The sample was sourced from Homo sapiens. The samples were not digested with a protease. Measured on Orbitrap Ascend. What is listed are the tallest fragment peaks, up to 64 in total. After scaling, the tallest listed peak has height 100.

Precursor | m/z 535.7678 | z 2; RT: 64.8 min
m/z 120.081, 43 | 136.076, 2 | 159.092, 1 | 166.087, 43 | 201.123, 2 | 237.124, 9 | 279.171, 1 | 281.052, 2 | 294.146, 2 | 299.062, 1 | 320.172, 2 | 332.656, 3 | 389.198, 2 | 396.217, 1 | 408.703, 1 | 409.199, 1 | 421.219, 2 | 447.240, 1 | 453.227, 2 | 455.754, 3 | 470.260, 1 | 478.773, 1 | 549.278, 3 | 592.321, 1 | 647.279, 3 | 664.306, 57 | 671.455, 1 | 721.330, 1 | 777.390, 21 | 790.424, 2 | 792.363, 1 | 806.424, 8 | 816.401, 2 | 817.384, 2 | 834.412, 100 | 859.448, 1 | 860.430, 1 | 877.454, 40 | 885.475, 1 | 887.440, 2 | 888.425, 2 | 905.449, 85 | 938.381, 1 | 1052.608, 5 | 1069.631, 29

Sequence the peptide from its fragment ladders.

The neutral mass is 1069.521 Da for the 2+ precursor at m/z 535.7678.

The y ions, taken from the C-terminus, build up from water plus a proton (19.018):
y1 166.087: +147.069 = F
y2 237.124: +71.037 = A
y3 294.146: +57.022 = G
Last y -> MH+ (whole peptide): 776.38 = a gap that this step does not resolve

Series: b; read from: N-terminus; start: a proton (1.007):
b2 320.172: +319.165 = a gap that may be R + Y (this step gives no order)
b3 421.219: +101.047 = T
b4 549.278: +128.059 = Q
b5 664.306: +115.028 = D
b6 777.390: +113.084 = L/I
b7 834.412: +57.022 = G
b8 905.449: +71.037 = A
From the last b ion to the whole peptide (MH+ - H2O): 147.07 = F

Combined: <319.165>TQDLGAF. These steps give only the mass of each gap. L is written for L/I.

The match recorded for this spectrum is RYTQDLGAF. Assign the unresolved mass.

319.165 = RY (calculated 319.164)
Total: 1069.519 Da calculated, 1069.521 Da from the precursor.

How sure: high, 99%
Peak assignments:
120.08	imm. F
136.08	imm. Y
166.09	y(1)
237.12	y(2)
294.15	y(3)
320.17	b(2)
332.66	b(5)^2
389.20	b(6)^2
408.70	b(7)-H2O^2
409.20	b(7)-NH3^2
421.22	b(3)
453.23	b(8)^2
549.28	b(4)
647.28	b(5)-NH3
664.31	b(5)
777.39	b(6)
816.40	b(7)-H2O
817.38	b(7)-NH3
834.41	b(7)
877.45	a(8)
887.44	b(8)-H2O
888.43	b(8)-NH3
905.45	b(8)